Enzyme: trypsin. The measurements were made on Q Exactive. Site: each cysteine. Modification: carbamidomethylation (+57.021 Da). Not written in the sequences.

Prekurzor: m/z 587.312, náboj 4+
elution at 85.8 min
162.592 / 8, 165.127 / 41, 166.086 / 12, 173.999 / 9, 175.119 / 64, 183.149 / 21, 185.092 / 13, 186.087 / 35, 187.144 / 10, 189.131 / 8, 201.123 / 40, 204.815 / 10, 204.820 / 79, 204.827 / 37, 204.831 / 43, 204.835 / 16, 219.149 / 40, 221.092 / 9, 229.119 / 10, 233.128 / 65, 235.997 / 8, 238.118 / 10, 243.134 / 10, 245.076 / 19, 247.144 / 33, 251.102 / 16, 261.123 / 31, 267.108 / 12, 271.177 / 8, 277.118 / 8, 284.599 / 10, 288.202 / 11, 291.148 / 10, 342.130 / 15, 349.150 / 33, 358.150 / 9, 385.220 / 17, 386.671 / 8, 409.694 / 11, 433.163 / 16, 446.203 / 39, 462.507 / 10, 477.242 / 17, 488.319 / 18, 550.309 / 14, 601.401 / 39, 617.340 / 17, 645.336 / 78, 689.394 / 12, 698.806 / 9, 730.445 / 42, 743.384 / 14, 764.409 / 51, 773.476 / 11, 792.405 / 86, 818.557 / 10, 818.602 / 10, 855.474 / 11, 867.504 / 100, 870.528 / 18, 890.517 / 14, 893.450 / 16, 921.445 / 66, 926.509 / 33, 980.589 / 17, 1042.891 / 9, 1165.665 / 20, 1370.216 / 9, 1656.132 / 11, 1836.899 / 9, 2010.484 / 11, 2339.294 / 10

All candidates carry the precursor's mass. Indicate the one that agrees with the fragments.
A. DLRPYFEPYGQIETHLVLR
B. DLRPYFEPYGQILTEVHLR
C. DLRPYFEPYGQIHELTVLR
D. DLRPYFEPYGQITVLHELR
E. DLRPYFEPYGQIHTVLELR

Option: C; peptide: DLRPYFEPYGQIHELTVLR.

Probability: 99%
Fragment assignments: y1 (175.119) | int GQ (186.087) | a2 (201.123) | int YG (221.092) | b2 (229.119) | b4-NH3^2 (233.128) | int EL (243.134) | int PY (261.123) | int HE (267.108) | y2-NH3 (271.177) | int FE (277.118) | y2 (288.202) | int YGQ (349.150) | b3 (385.220) | int PYGQ (446.203) | y4 (488.319) | y5 (601.401) | a5 (617.340) | b5 (645.336) | y6 (730.445) | a6 (764.409) | b6 (792.405) | y7 (867.504) | a7 (893.450) | b7 (921.445) | y8 (980.589) | y10 (1165.665)